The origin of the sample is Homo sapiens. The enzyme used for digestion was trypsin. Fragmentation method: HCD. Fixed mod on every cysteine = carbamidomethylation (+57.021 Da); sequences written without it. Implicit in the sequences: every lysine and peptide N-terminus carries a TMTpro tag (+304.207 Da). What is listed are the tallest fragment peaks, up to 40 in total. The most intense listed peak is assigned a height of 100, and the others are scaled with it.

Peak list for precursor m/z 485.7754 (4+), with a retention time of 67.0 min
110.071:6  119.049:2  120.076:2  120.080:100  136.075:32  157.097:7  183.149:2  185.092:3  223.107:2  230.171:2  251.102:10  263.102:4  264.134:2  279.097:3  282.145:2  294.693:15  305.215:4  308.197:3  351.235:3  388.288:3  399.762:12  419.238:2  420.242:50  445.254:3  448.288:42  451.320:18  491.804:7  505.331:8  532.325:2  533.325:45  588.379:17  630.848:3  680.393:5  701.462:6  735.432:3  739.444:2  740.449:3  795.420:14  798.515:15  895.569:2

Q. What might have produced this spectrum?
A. DLFDYSPPLHK 99%

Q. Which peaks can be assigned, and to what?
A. imm(F) (120.080) | b1 (420.242) | b2 (533.325) | y5++ (448.288) | imm(Y) (136.075) | y1 (451.320) | y2 (588.379) | y2++ (294.693) | y4 (798.515) | b4 (795.420) | y4++ (399.762) | int. YS (251.102) | a2 (505.331) | int. SP-CO (157.097) | y6++ (491.804) | imm(H) (110.071) | y3 (701.462) | b3 (680.393) | int. FD (263.102) | cleaved tag (305.215) | int. SP (185.092) | int. PPL (308.197) | int. DY (279.097) | y3++ (351.235) | int. PPLH (445.254) | y8++ (630.848) | int. SPP (282.145) | y5 (895.569) | int. YS-CO (223.107) | int. SPP-H2O (264.134)

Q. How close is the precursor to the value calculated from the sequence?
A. Expected m/z 485.7748; deviation +1.3 ppm.